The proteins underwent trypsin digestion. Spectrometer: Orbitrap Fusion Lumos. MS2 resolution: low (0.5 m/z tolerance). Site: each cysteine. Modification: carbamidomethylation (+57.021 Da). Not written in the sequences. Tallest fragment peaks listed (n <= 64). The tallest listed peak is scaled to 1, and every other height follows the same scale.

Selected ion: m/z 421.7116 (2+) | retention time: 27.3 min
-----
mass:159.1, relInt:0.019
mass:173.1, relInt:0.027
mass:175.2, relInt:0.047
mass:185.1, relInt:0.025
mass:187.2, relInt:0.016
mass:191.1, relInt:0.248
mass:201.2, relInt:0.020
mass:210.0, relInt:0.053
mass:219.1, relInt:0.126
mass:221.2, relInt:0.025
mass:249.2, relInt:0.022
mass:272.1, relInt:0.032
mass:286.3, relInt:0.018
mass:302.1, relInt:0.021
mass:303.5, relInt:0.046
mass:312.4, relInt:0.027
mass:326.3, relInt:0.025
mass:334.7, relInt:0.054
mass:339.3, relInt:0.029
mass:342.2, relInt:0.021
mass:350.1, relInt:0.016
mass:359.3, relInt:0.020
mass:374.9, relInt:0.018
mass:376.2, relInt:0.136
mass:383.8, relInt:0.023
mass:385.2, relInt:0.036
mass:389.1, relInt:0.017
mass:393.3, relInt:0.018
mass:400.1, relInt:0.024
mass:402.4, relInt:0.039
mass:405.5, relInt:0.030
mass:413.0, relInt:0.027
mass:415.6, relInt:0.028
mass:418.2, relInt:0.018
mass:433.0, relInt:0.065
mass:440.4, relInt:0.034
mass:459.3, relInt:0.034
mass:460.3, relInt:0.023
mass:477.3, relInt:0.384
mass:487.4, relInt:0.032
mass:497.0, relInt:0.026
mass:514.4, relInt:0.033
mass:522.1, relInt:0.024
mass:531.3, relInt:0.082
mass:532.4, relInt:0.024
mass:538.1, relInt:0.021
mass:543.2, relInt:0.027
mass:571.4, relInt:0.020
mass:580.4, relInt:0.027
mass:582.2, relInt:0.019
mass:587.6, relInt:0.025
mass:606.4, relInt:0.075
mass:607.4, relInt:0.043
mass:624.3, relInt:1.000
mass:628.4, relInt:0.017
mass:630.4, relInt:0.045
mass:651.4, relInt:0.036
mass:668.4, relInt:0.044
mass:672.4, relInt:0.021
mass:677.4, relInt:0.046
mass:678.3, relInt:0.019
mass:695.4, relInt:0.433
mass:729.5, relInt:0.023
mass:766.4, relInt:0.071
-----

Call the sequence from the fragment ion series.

Precursor m/z = 421.7116, charge = 2+, neutral mass = 841.409 Da.

y ions: C-terminus first, starting mass water plus a proton (19.018):
y1 175.2: +156.2 = R
y3 376.2: +201.0 = a gap that could be N + S
y4 477.3: +101.1 = T
y5 624.3: +147.0 = F
y6 695.4: +71.1 = A
How far from the last y ion to MH+? 147.0 = F

Start at 1.007 (a proton) and follow the b series from the N-terminus:
b2 219.1: +218.1 = a gap that could be A + F, or A + M(+15.99), or M + S
b 668.4: +449.3 = residues left unassigned
Gap from the last b ion to MH+ - H2O: 156.0 = R

So far the sequence reads FAFT[201.0]R, with masses in place of the unread parts.

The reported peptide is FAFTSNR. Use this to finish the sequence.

The gap of 201.0 is SN, calculated 201.075.
Peptide mass: 841.408 Da (calculated).

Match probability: 99%
Fragment annotation: 175.2 [y1], 376.2 [y3], 477.3 [y4], 624.3 [y5], 695.4 [y6], 219.1 [b2], 668.4 [b6], 272.1 [y2-NH3], 459.3 [y4-H2O], 606.4 [y5-H2O], 677.4 [y6-H2O], 201.2 [b2-H2O], 191.1 [a2]